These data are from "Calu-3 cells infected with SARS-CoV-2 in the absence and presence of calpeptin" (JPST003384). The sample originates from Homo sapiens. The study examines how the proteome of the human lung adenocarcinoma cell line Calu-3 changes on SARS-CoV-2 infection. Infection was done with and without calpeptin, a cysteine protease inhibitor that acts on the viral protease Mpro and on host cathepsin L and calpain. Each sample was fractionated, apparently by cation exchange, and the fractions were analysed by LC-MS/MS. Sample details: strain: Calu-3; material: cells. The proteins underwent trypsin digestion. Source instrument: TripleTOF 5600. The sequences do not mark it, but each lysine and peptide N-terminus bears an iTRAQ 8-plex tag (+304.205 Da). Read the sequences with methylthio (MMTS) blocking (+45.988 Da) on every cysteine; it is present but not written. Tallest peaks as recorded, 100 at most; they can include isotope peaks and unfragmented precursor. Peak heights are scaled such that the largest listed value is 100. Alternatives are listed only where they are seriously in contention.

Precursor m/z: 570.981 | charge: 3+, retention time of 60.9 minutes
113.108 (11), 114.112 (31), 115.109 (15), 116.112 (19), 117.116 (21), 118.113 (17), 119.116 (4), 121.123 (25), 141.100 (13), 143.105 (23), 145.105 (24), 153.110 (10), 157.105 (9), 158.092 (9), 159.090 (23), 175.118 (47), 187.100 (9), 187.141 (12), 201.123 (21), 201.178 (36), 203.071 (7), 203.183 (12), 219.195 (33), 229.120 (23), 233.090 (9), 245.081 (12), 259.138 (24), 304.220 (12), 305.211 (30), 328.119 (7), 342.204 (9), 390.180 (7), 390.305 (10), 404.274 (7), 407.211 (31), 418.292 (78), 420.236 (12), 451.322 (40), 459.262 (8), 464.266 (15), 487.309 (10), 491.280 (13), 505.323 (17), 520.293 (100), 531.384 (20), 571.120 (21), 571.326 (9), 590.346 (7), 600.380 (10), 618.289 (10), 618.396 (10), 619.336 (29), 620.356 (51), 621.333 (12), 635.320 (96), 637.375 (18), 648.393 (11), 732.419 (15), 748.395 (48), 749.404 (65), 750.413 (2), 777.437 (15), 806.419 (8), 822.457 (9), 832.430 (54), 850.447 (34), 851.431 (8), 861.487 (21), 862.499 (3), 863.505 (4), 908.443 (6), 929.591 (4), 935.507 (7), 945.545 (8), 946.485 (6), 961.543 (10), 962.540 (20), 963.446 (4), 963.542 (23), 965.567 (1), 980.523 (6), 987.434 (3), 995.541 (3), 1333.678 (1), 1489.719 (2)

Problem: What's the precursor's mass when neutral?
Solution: Multiplying (m/z − 1.00728) by 3 gives a neutral mass of 1709.921 Da.

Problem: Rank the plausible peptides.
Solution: LSDETLIDIMTR - 0.99

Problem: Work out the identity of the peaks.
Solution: 175.118: y1 +R, 407.211: y3 +MT, 520.293: y4 +I, 635.320: y5 +D, 748.395: y6 +I, 861.487: y7 +L, 962.540: y8 +T, 418.292: b1 +L, 505.323: b2 +S, 620.356: b3 +D, 749.404: b4 +E, 850.447: b5 +T, 963.542: b6 +L, 158.092: y1-NH3, 259.138: y2-NH3, 390.180: y3-NH3, 618.289: y5-NH3, 487.309: b2-H2O, 832.430: b5-H2O, 390.305: a1, 822.457: a5, 201.123: int ID-CO, 229.120: int ID, 342.204: int LID, 305.211: cleaved tag, 113.108: reporter ion, 114.112: reporter ion, 115.109: reporter ion, 116.112: reporter ion, 117.116: reporter ion, 118.113: reporter ion, 119.116: reporter ion, 121.123: reporter ion, 750.413: b4 isotope

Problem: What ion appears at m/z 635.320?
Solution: The ion at m/z 635.320 is y5, corresponding to the last 5 residues (DIMTR), charge 1+.

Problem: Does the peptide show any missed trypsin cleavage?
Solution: No, none.

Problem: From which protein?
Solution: Hexokinase-1 (HK1, P19367), residues 31 to 42.